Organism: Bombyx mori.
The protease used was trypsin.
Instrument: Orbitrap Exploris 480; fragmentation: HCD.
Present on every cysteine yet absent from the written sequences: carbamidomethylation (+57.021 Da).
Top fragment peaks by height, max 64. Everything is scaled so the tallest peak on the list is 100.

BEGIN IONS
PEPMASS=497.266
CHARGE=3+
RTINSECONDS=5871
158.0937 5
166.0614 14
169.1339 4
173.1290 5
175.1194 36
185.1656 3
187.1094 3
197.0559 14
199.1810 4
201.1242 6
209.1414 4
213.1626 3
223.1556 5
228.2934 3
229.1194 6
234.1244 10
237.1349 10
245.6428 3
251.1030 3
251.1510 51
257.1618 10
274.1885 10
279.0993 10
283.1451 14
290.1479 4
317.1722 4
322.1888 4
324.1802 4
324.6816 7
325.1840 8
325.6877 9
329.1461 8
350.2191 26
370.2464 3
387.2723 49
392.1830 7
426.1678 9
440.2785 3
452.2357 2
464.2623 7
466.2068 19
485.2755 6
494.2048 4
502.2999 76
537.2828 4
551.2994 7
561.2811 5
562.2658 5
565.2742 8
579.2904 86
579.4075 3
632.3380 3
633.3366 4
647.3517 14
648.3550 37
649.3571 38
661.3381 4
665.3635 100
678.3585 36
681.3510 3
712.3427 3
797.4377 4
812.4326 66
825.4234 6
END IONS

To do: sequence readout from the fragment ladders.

With a charge of 3+, the precursor at m/z 497.266 amounts to 1488.776 Da as a neutral molecule.

y ladder, starting at 19.018 for water plus a proton, read from the C-terminus:
y1 175.1194: +156.1016 = R
y2 274.1885: +99.0691 = V
y3 387.2723: +113.0838 = L/I
y4 502.2999: +115.0276 = D
y5 665.3635: +163.0636 = Y
y6 812.4326: +147.0691 = F
Intact peptide (MH+) less the final y ion: 677.35 = unidentified residues

In the b series, reading runs from the N-terminus and begins at a proton (1.007):
b2 251.1510: +250.1437 = a gap that fits H + L/I (order open)
b3 350.2191: +99.0681 = V
b4 464.2623: +114.0432 = N
b5 579.2904: +115.0281 = D
b6 678.3585: +99.0681 = V
b7 825.4234: +147.0649 = F

Putting the steps together: <250.1437>VNDVFYDLVR. This is not a full sequence. Read L as L or I.

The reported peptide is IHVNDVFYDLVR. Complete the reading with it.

250.1437 Da is IH, whose residues add up to 250.143.
Peptide mass: 1488.773 Da (calculated).

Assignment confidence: 0.99
What each peak is: 665.3635 y5; 579.2904 b5; 502.2999 y4; 812.4326 y6; 251.1510 b2; 387.2723 y3; 175.1194 y1; 678.3585 b6; 350.2191 b3; 466.2068 int. HVND; 647.3517 y5-H2O; 257.1618 y2-NH3; 274.1885 y2; 237.1349 int. HV; 279.0993 int. YD; 426.1678 int. FYD; 329.1461 int. VND; 392.1830 int. YDL; 464.2623 b4; 485.2755 y4-NH3; 825.4234 b7; 229.1194 int. DL; 201.1242 int. DL-CO; 562.2658 b5-NH3; 561.2811 b5-H2O; 223.1556 a2; 158.0937 y1-NH3; 661.3381 b6-NH3; 290.1479 b5++; 324.1802 y5-H2O++; 797.4377 a7; 209.1414 int. HV-CO; 251.1030 int. YD-CO; 370.2464 y3-NH3